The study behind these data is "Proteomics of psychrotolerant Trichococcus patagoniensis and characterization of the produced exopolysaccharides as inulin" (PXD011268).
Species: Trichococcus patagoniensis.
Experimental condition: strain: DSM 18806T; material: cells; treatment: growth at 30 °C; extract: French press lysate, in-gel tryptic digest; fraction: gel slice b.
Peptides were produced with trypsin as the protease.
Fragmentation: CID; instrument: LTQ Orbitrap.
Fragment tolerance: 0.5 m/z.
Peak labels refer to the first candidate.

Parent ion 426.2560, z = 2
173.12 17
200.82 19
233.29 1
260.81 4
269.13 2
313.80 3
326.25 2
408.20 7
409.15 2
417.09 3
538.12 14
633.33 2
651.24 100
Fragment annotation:
| m/z | ion |
|---|---|
| 173.12 | a2 |
| 200.82 | b2 |
| 313.80 | b3 |
| 326.25 | y5^2 |
| 417.09 | precursor-H2O^2 |
| 538.12 | y4 |
| 633.33 | y5-H2O |
| 651.24 | y5 |
Peptide: TVLPFFK, probability 0.90
Modifications: none
Formula: C44H66N8O9
Calculated mass: 850.4953 Da
Bond coverage: 2 of 6
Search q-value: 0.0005
From protein: Phosphomannomutase (C8U37_10129, A0A2T5IQT0)
Residues whose order the peaks leave open: T1-V2, P4-K7